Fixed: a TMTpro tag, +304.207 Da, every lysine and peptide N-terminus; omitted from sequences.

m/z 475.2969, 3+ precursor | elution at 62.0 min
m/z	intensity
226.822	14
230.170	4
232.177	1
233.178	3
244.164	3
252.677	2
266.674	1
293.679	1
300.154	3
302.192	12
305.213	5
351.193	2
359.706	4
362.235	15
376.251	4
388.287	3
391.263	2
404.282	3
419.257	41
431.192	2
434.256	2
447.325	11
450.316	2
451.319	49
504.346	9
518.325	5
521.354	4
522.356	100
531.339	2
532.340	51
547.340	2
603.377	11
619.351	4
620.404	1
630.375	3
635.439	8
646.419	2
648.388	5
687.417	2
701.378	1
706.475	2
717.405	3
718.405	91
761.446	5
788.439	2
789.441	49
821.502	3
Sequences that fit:
1. NIADAIAK, probability 99%
Monoisotopic mass: 1422.8692 Da | Matched intensity: 77% | Backbone bonds with an ion: 7 of 7 | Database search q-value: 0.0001 | Source protein: Putative type 4 fimbrial biogenesis protein PilM (pilM, Q6MMP1) | Location: 324-331 | Order not fixed by the main ion series: none
Peaks accounted for: y1 = 451.319, y2 = 522.356, y3 = 635.439, y4 = 706.475, y5 = 821.502, b1 = 419.257, b2 = 532.340, b3 = 603.377, b4 = 718.405, b5 = 789.441, b4-NH3 = 701.378, a1 = 391.263, a2 = 504.346, a5 = 761.446, internal IAD = 300.154, intact tag = 305.213

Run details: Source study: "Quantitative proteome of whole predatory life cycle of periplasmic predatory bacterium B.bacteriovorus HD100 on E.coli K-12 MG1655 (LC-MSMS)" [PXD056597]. The biological material was derived from Bdellovibrio bacteriovorus HD100. Cleavage enzyme: trypsin. The peptides were measured on Orbitrap Fusion Lumos.